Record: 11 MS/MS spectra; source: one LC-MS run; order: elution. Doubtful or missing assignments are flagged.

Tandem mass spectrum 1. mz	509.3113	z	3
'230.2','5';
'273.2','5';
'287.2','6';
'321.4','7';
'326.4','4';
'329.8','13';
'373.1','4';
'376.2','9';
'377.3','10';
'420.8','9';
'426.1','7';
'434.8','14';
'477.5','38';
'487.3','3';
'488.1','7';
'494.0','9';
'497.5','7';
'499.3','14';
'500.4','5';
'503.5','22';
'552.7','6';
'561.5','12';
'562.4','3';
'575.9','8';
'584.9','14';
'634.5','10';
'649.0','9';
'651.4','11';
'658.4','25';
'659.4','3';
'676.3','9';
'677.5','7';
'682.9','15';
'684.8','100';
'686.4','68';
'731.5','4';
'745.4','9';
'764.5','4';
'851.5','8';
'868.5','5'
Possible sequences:
  [TMT6plex]-GRPQLSPGQK[TMT6plex], 99%
Assignments: 376.2: y1 +K[TMT6plex] | 561.5: y3 +GQ | 658.4: y4 +P | 329.8: y4++ | 745.4: y5 +S | 373.1: y5++ | 494.0: y7++ +QL | 287.2: b1 +[TMT6plex]-G | 868.5: b6 | 434.8: b6++ | 575.9: b9++ +PGQ | 487.3: y2-NH3 | 420.8: y6-H2O++ | 651.4: b4-NH3 | 764.5: b5-NH3 | 851.5: b6-NH3 | 562.4: y3 isotope | 659.4: y4 isotope

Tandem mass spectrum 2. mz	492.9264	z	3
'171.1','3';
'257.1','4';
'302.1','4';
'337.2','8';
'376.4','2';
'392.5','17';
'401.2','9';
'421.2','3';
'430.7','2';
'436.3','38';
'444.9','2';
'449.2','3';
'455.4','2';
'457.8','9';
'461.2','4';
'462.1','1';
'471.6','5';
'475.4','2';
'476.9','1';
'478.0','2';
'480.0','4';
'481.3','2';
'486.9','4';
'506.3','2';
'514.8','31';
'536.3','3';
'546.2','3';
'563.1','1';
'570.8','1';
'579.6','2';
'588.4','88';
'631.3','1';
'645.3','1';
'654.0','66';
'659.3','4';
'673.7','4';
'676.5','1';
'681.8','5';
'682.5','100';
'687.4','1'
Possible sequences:
  LGMFNIQHC[Carbamidomethyl]K[TMT6plex], 99%
Assignments: 376.4: y1 +K[TMT6plex] | 536.3: y2 +C[Carbamidomethyl] | 337.2: y3++ +H | 401.2: y4++ +Q | 457.8: y5++ +I | 514.8: y6++ +N | 588.4: y7++ +F | 392.5: y7+++ | 654.0: y8++ +M | 436.3: y8+++ | 682.5: y9++ +G | 171.1: b2 +LG | 302.1: b3 +M | 449.2: b4 +F | 659.3: b6-NH3 | 421.2: a4

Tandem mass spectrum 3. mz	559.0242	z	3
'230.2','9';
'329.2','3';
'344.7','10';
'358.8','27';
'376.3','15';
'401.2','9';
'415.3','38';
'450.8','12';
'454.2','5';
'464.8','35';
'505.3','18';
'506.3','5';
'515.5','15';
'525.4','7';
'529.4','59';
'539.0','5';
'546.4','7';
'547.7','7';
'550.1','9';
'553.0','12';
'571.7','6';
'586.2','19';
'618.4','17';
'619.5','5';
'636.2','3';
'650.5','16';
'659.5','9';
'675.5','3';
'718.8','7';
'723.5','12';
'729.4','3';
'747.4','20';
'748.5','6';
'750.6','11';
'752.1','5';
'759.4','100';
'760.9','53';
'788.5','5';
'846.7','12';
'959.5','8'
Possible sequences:
  [TMT6plex]-K[TMT6plex]Q[Deamidated]LVEIEK[TMT6plex], 99%
Assignments: 376.3: y1 +K[TMT6plex] | 505.3: y2 +E | 618.4: y3 +I | 747.4: y4 +E | 959.5: y6 +LV | 358.8: b2++ +[TMT6plex]-K[TMT6plex]Q[Deamidated] | 415.3: b3++ +L | 464.8: b4++ +V | 529.4: b5++ +E | 586.2: b6++ +I | 650.5: b7++ +E | 729.4: y4-H2O | 553.0: p-H2O+++ | 506.3: y2 isotope | 619.5: y3 isotope | 748.5: y4 isotope

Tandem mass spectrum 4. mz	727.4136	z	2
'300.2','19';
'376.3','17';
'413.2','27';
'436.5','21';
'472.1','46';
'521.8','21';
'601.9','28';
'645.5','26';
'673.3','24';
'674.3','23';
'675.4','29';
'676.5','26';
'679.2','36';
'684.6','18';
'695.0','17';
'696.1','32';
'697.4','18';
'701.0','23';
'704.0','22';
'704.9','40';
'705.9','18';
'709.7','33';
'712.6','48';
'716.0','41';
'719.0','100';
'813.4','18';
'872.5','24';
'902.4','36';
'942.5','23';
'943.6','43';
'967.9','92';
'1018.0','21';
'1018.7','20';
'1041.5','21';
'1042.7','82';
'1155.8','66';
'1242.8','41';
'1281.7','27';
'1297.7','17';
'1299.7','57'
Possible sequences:
  [TMT6plex]-VTASSPVAVLSGH, 40%
Assignments: 300.2: y3 +SGH | 413.2: y4 +L | 675.4: b5 | 942.5: b8 +PVA | 1041.5: b9 +V

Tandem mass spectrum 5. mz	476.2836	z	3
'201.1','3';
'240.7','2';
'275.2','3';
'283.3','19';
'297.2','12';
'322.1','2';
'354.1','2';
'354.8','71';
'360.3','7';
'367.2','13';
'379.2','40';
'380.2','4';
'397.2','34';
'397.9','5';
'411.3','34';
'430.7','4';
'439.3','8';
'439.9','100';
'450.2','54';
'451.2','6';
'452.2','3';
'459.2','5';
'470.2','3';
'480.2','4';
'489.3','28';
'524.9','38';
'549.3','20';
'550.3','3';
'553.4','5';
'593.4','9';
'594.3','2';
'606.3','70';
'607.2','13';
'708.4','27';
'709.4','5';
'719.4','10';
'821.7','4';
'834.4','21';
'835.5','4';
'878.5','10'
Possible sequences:
  [TMT6plex]-HLIDIGVAGFR, 99%
Assignments: 322.1: y2 +FR | 379.2: y3 +G | 450.2: y4 +A | 549.3: y5 +V | 275.2: y5++ | 606.3: y6 +G | 719.4: y7 +I | 360.3: y7++ | 834.4: y8 +D | 367.2: b1 +[TMT6plex]-H | 480.2: b2 +L | 240.7: b2++ | 593.4: b3 +I | 297.2: b3++ | 708.4: b4 +D | 354.8: b4++ | 411.3: b5++ +I | 878.5: b6 +G | 439.9: b6++ | 489.3: b7++ +V | 524.9: b8++ +A | 553.4: b9++ +G | 430.7: b6-H2O++ | 380.2: y3 isotope | 451.2: y4 isotope | 550.3: y5 isotope | 594.3: b3 isotope | 607.2: y6 isotope | 709.4: b4 isotope | 835.5: y8 isotope

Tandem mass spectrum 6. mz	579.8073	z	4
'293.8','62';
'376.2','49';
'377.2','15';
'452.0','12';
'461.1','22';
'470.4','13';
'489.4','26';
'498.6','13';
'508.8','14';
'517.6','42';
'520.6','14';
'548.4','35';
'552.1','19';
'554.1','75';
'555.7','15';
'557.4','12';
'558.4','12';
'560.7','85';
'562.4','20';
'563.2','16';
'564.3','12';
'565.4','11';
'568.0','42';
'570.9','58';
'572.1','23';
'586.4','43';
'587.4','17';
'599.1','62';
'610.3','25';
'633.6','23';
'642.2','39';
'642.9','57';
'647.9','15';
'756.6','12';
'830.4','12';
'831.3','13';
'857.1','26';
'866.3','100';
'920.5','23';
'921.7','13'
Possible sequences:
  [TMT6plex]-VFSNGADLSGVTEEAPLK[TMT6plex] with an aluminium ion in place of three protons (+23.958 Da) (unlocalised), 90%
Assignments: 376.2: y1 +K[TMT6plex] | 489.4: y2 +L | 586.4: y3 +P | 293.8: y3++ | 470.4: y6++ +E[Cation:Al]EA | 599.1: y9++ +GVT | 642.2: y10++ +S | 756.6: y12++ +DL | 920.5: b7 | 560.7: b9++ +LS | 830.4: b14++ | 866.3: b15++ +A | 857.1: b15-H2O++ | 377.2: y1 isotope | 587.4: y3 isotope

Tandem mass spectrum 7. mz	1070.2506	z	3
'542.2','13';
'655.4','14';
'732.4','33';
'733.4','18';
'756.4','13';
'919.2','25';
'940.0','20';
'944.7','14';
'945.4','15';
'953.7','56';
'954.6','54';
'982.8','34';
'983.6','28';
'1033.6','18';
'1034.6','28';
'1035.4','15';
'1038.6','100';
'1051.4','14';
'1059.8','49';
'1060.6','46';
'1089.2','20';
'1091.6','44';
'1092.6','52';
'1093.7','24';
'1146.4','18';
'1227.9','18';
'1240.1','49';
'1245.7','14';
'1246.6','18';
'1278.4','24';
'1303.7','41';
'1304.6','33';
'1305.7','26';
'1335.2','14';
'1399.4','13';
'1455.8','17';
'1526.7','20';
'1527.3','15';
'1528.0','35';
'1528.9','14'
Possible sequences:
  [TMT6plex]-AIQLTYNPDESSK[TMT6plex]PN[Deamidated]MIDAATLK[TMT6plex], 90%
Assignments: 732.4: y5 | 1091.6: y8 +MID | 1303.7: y10 +PN[Deamidated] | 982.8: y14++ | 542.2: b3 +[TMT6plex]-AIQ | 655.4: b4 +L | 756.4: b5 +T | 1033.6: b7 +YN | 1245.7: b9 +PD | 953.7: b13++ | 1059.8: b15++ +PN[Deamidated] | 944.7: b13-H2O++ | 733.4: y5 isotope | 1304.6: y10 isotope

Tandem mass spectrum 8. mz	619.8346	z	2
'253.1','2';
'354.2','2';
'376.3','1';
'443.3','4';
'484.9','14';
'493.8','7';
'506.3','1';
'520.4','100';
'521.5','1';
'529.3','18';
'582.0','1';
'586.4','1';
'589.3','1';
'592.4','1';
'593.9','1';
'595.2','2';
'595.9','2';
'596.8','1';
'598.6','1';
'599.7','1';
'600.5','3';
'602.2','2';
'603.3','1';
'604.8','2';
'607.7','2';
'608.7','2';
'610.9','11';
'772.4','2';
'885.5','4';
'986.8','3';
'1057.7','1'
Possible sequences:
  [TMT6plex]-APSTWLTAY, 99%
Assignments: 253.1: y2 +AY | 354.2: y3 +T | 885.5: b6 | 610.9: p-H2O++

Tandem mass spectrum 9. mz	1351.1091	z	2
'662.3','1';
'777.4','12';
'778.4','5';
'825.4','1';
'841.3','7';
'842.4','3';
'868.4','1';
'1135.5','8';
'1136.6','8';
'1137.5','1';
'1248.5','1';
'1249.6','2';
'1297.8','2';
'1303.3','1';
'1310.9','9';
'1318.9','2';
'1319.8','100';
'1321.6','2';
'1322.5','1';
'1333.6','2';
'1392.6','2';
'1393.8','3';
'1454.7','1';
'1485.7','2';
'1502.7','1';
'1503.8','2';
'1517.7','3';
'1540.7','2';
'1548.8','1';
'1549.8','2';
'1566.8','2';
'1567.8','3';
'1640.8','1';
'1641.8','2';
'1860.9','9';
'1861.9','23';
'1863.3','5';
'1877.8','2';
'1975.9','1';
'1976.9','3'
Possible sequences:
  [TMT6plex]-M[Oxidation]YSVN[Deamidated]GYTFGSLPGLSMC[Carbamidomethyl]AEDR, 85%
Assignments: 868.4: y7 | 1135.5: y10 +PGL | 1860.9: y17 | 841.3: b5 | 1566.8: b12 | 1549.8: b12-NH3 | 842.4: b5 isotope

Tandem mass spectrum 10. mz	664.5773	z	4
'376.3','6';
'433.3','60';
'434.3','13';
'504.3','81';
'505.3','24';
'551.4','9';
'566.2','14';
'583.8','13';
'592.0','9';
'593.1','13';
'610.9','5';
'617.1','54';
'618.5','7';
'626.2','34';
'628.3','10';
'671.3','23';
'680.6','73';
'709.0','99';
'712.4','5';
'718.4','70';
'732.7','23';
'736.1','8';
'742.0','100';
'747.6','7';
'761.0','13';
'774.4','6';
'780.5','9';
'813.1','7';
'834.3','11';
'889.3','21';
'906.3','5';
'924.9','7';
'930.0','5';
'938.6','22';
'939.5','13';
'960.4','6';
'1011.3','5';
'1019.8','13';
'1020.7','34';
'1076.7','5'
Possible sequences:
  [TMT6plex]-IMNGEADAMSLDGGFVYIAGK[TMT6plex] and a calcium ion in place of two protons (+37.947 Da), position not fixed by the fragments, 90%
Assignments: 376.3: y1 +K[TMT6plex] | 433.3: y2 +G | 504.3: y3 +A | 780.5: y5 +YI | 747.6: y12++ | 813.1: y13++ +M | 906.3: y15++ +DA | 774.4: b5 | 960.4: b7 +AD | 889.3: b15++ | 938.6: b16++ +V | 1019.8: b17++ +Y | 1076.7: b18++ +I | 628.3: b4-NH3 | 434.3: y2 isotope | 505.3: y3 isotope

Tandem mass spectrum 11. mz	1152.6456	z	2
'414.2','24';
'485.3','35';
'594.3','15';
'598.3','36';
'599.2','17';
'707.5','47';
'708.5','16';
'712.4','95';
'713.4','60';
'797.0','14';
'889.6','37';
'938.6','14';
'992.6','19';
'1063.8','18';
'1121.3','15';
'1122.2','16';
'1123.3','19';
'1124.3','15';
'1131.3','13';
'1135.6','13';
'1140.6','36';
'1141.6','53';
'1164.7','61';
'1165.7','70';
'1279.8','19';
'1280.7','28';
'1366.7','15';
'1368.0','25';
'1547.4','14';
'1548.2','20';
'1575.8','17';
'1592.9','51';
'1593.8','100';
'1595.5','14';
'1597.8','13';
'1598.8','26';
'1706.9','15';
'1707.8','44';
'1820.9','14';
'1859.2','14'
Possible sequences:
  [TMT6plex]-LAALNPESN[Deamidated]TAGLDIFAK[TMT6plex], 99%
Assignments: 594.3: y3 +FAK[TMT6plex] | 707.5: y4 +I | 992.6: y7 +GLD | 1063.8: y8 +A | 1164.7: y9 +T | 1279.8: y10 +N[Deamidated] | 1366.7: y11 +S | 1592.9: y13 +PE | 797.0: y13++ | 1706.9: y14 +N | 414.2: b2 +[TMT6plex]-LA | 485.3: b3 +A | 598.3: b4 +L | 712.4: b5 +N | 938.6: b7 +PE | 1140.6: b9 +SN[Deamidated] | 1597.8: b14 | 1575.8: y13-NH3 | 599.2: b4 isotope | 708.5: y4 isotope

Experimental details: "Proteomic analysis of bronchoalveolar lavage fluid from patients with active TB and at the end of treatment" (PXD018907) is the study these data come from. Sampled organism(s): Homo sapiens. Exploratory study of the host proteome in bronchoalveolar lavage fluid supernatant from tuberculosis patients, comparing active pretreatment TB cases with clinically cured patients at the end of standard 6-month therapy (one of whom later relapsed). All ten patient samples were multiplexed in a single TMT 10-plex set and fractionated into 10 fractions before LC-MS. Protein cleavage by trypsin. Instrument and fragmentation method: Orbitrap Fusion Lumos, CID. Fragment tolerance: 0.5 m/z.